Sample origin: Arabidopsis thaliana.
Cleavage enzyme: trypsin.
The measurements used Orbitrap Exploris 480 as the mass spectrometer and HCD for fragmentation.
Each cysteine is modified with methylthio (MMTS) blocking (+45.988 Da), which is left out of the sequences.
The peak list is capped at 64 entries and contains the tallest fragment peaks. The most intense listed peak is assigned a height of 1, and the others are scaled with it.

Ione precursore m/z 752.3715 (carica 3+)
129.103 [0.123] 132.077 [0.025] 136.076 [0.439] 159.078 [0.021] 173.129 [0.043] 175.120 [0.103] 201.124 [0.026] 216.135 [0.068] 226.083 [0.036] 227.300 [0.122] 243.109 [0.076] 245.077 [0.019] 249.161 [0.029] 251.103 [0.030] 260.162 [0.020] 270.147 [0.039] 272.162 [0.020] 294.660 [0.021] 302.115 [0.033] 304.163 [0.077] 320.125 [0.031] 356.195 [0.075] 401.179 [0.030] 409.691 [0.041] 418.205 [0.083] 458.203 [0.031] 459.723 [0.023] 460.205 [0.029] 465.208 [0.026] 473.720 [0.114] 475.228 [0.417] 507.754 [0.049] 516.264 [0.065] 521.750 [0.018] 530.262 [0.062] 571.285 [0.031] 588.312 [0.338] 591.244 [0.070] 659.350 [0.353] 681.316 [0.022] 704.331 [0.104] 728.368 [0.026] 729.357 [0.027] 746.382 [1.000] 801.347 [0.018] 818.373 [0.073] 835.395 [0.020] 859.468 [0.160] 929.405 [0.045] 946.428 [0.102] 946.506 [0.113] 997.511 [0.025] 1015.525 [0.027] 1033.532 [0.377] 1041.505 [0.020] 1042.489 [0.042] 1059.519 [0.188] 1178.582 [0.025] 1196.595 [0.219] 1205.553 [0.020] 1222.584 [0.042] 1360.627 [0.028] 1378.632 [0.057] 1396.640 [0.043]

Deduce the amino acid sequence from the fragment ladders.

The neutral mass is 2254.093 Da for the 3+ precursor at m/z 752.3715.

Starting from water plus a proton (19.018), the y series reads from the C-terminus:
y1 175.120: +156.102 = R
y2 304.163: +129.043 = E
y3 418.205: +114.042 = N
y4 475.228: +57.023 = G
y5 588.312: +113.084 = L/I
y6 659.350: +71.038 = A
y7 746.382: +87.032 = S
y8 859.468: +113.086 = L/I
y9 946.506: +87.038 = S
y10 1033.532: +87.026 = S
y11 1196.595: +163.063 = Y
What is left from the last y ion to MH+: 1058.50 = an open gap

Reading the b ions from the N-terminus, with a proton (1.007) as the start:
b2 216.135: +215.128 = maybe K + S; order not shown
b4 460.205: +244.070 = maybe D + E, or M(+15.99) + P; order not shown
b5 591.244: +131.039 = M
b6 704.331: +113.087 = L/I
b7 818.373: +114.042 = N
b8 946.428: +128.055 = Q
b9 1059.519: +113.091 = L/I
b10 1222.584: +163.065 = Y
b12 1396.640: +174.056 = tentatively S + S

Reading, N- to C-terminus: (215.128 Da)(244.070 Da)MLNQLYSSLSALGNER (unresolved stretches are given as masses). L = Leu or Ile.

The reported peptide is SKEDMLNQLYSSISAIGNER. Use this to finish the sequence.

215.128: SK, 215.127 by calculation
244.070: ED, 244.070 by calculation
Calculated mass 2254.090 Da; observed 2254.093 Da.

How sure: very strong
Fragment annotation: y(1) at 175.120 | y(2) at 304.163 | y(3) at 418.205 | y(4) at 475.228 | y(5) at 588.312 | y(5)(2+) at 294.660 | y(6) at 659.350 | y(7) at 746.382 | y(8) at 859.468 | y(9) at 946.506 | y(10) at 1033.532 | y(11) at 1196.595 | b(2) at 216.135 | b(4) at 460.205 | b(5) at 591.244 | b(6) at 704.331 | b(7) at 818.373 | b(7)(2+) at 409.691 | b(8) at 946.428 | b(8)(2+) at 473.720 | b(9) at 1059.519 | b(9)(2+) at 530.262 | b(10) at 1222.584 | b(12) at 1396.640 | y(3)-NH3 at 401.179 | y(4)-NH3 at 458.203 | y(5)-NH3 at 571.285 | y(7)-H2O at 728.368 | y(7)-NH3 at 729.357 | y(10)-H2O at 1015.525 | y(11)-H2O at 1178.582 | b(7)-NH3 at 801.347 | b(8)-NH3 at 929.405 | b(8)-NH3(2+) at 465.208 | b(9)-H2O at 1041.505 | b(9)-NH3 at 1042.489 | b(9)-NH3(2+) at 521.750 | b(10)-NH3 at 1205.553 | b(12)-H2O at 1378.632 | internal SA at 159.078 | internal SI-CO at 173.129 | internal SI at 201.124 | internal NQ at 243.109 | internal ED at 245.077 | internal YS at 251.103 | internal ISA at 272.162 | internal LNQ at 356.195 | Imm-Y at 136.076